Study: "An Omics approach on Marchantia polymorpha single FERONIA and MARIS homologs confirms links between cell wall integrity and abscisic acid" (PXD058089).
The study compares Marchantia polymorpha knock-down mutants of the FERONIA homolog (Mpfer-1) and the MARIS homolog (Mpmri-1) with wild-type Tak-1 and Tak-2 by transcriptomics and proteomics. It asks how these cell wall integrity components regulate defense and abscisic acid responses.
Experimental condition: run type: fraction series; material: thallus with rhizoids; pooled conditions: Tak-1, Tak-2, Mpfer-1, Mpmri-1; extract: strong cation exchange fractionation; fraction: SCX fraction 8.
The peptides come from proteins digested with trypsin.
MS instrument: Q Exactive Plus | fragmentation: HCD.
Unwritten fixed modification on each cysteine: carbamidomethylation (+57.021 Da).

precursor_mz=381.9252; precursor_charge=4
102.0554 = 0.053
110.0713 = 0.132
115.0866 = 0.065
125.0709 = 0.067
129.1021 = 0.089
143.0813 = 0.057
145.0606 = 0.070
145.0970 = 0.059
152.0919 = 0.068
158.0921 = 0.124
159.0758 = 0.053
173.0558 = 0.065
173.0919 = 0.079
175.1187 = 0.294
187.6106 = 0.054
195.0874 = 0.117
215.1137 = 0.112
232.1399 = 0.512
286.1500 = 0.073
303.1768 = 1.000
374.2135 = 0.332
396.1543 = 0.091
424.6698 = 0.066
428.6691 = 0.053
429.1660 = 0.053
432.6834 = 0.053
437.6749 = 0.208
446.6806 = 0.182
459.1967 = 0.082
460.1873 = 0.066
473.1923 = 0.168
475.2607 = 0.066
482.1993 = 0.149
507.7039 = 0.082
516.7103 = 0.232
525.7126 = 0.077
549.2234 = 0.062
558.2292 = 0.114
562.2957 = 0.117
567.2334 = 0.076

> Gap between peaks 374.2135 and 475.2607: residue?
For a gap of 101.0472, the match is threonine (T), with residue mass 101.0477.

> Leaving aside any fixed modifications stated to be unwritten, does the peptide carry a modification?
No, none.

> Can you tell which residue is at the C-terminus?
Arginine (R)

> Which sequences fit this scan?
DGEGHGTHTASTAAGR
Certainty: secure

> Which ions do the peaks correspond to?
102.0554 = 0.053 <immonium E>
110.0713 = 0.132 <immonium H>
115.0866 = 0.065 <int(AA-CO)>
125.0709 = 0.067 <unknown>
129.1021 = 0.089 <unknown>
143.0813 = 0.057 <int(AA)>
145.0606 = 0.070 <a2>
145.0970 = 0.059 <int(TA-CO)>
152.0919 = 0.068 <y3²⁺>
158.0921 = 0.124 <y1-NH3>
159.0758 = 0.053 <int(GT)>
173.0558 = 0.065 <b2>
173.0919 = 0.079 <int(TA)>
175.1187 = 0.294 <y1>
187.6106 = 0.054 <y4²⁺>
195.0874 = 0.117 <int(GH)>
215.1137 = 0.112 <y2-NH3>
232.1399 = 0.512 <y2>
286.1500 = 0.073 <y3-NH3>
303.1768 = 1.000 <y3>
374.2135 = 0.332 <y4>
396.1543 = 0.091 <b8²⁺>
424.6698 = 0.066 <unknown>
428.6691 = 0.053 <unknown>
429.1660 = 0.053 <unknown>
432.6834 = 0.053 <unknown>
437.6749 = 0.208 <b9-H2O²⁺>
446.6806 = 0.182 <b9²⁺>
459.1967 = 0.082 <unknown>
460.1873 = 0.066 <unknown>
473.1923 = 0.168 <b10-H2O²⁺>
475.2607 = 0.066 <y5>
482.1993 = 0.149 <b10²⁺>
507.7039 = 0.082 <unknown>
516.7103 = 0.232 <b11-H2O²⁺>
525.7126 = 0.077 <b11²⁺>
549.2234 = 0.062 <unknown>
558.2292 = 0.114 <unknown>
562.2957 = 0.117 <y6>
567.2334 = 0.076 <b12-H2O²⁺>

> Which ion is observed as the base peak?
You are looking at y3 at m/z 303.1768, which corresponds to the last 3 residues (AGR), charge 1+.

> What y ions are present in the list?
y1, y2, y3, y4, y5 and y6.